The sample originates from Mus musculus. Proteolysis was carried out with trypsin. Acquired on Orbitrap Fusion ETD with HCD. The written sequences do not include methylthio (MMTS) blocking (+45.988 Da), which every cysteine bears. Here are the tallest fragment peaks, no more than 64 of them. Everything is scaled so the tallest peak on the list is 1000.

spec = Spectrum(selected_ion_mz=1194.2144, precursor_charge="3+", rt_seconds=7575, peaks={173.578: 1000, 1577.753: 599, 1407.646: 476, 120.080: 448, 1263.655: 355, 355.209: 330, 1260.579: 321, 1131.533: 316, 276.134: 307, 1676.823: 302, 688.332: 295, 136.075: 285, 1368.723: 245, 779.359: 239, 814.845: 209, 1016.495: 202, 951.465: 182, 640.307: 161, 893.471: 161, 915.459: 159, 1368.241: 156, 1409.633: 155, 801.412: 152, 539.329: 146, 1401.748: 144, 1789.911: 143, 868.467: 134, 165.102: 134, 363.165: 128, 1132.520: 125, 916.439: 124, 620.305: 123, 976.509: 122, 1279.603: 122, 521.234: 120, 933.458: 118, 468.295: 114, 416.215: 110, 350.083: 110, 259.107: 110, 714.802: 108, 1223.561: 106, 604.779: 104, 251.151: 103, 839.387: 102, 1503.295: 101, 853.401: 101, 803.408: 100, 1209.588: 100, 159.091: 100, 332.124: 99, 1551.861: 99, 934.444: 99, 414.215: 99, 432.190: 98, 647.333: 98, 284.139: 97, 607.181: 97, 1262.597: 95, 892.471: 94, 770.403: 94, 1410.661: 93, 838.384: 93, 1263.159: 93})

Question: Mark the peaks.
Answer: 120.08 -> Imm-F | 136.08 -> Imm-Y | 251.15 -> internal-IH | 259.11 -> b2-NH3 | 276.13 -> b2 | 350.08 -> internal-EAC | 355.21 -> y3 | 363.17 -> b3 | 432.19 -> b4-H2O | 468.30 -> y4 | 521.23 -> b5 | 539.33 -> y5 | 620.31 -> b6 | 688.33 -> y6 | 801.41 -> y7 | 838.38 -> b8 | 915.46 -> y8 | 933.46 -> b9-H2O | 934.44 -> b9-NH3 | 951.47 -> b9 | 1016.50 -> y9 | 1131.53 -> y10 | 1260.58 -> y11 | 1279.60 -> b12 | 1407.65 -> y12 | 1577.75 -> y14 | 1676.82 -> y15 | 1789.91 -> y16

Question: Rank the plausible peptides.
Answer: FQSSAVM[+15.9949]ALQEACEAYLVGLFEDTNLCAIHAK
Match probability: 99%

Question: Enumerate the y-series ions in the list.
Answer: y3, y4, y5, y6, y7, y8, y9, y10, y11, y12, y14, y15 and y16.

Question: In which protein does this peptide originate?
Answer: Histone H3.1 (H3c1, P68433), residues 85 to 116 (not unique: other genes encoding it, 1).

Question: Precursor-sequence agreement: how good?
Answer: The calculated m/z equals 1194.2145; accordingly, the error equals -0.1 ppm.